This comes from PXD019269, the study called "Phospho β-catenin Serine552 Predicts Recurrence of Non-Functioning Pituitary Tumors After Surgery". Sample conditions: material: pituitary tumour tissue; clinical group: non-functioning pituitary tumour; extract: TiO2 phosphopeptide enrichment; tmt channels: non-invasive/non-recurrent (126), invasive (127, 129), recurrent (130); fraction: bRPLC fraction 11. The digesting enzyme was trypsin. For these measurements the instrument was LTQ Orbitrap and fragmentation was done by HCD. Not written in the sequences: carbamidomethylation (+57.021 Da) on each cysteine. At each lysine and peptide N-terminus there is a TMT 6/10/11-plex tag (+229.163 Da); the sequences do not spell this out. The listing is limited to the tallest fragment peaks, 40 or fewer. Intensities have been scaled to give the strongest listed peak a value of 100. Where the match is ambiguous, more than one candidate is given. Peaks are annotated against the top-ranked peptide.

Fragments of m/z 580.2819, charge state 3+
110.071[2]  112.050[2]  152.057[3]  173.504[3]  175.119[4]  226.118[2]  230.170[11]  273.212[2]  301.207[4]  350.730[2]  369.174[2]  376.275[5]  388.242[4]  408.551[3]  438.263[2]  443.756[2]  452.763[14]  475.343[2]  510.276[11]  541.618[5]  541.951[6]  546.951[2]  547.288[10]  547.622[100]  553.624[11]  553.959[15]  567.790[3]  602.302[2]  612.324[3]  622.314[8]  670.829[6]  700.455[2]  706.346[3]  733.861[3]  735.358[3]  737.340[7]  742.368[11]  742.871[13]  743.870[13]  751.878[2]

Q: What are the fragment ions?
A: 175.119 y1 +R, 388.242 y4++ +KWG, 452.763 y5++ +E, 510.276 y6++ +D, 567.790 y7++ +D, 301.207 b1 +A, 438.263 b2 +H, 443.756 y5-H2O++, 602.302 y8-H3PO4++, 670.829 y9-H3PO4++, 622.314 b4-H3PO4, 737.340 b5-H3PO4, 369.174 b5-H3PO4++, 612.324 b7-H3PO4++, 273.212 a1, 547.622 precursor-H3PO4+++, 110.071 Imm-H, 230.170 whole tag

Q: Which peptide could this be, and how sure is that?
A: AHS[Phospho]DDEKWGR [confident]

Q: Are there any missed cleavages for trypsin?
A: Count: 1. Location: after K7.

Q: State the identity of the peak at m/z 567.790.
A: You are looking at y7++ at m/z 567.790, which corresponds to the last 7 residues (DDEKWGR), charge 2+.

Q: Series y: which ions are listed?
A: y1, y4, y5, y6 and y7.

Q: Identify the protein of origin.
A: RNA polymerase-associated protein LEO1 (LEO1, Q8WVC0), residues 138 to 147.